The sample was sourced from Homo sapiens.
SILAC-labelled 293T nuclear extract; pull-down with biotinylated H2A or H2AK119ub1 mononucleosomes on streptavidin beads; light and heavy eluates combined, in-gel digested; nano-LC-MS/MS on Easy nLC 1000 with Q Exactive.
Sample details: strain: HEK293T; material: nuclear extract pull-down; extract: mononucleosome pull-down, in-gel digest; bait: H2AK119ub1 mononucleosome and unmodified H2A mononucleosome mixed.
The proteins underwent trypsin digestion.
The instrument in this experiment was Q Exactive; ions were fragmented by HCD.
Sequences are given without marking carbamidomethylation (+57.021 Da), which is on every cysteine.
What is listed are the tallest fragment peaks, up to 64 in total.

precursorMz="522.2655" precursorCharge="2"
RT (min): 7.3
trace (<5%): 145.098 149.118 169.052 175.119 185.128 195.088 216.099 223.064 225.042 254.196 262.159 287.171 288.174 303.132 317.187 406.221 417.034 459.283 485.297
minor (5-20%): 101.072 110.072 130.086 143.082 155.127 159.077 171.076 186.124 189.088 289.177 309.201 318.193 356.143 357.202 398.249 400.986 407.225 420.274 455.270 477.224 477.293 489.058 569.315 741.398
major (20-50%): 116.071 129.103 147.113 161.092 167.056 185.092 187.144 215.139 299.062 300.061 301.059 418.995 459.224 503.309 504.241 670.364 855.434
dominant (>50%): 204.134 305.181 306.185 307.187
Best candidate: STNATNSNVK[Label:13C(6)15N(2)] (90%)
Elemental formula: C34[13C]6H70N12[15N]2O18
Precursor mass error: +2.9 ppm
Matched intensity: 13%
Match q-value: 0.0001
Protein match: ATPase family AAA domain-containing protein 5 (ATAD5, Q96QE3)
Protein's organism: Homo sapiens
Order taken from the database: S1-T2, S7-N8
Assigned peaks: {"155.127": "y(1)", "161.092": "a(2)", "171.076": "b(2)-H2O", "189.088": "b(2)", "254.196": "y(2)", "303.132": "b(3)", "455.270": "y(4)", "569.315": "y(5)", "670.364": "y(6)", "741.398": "y(7)", "855.434": "y(8)"}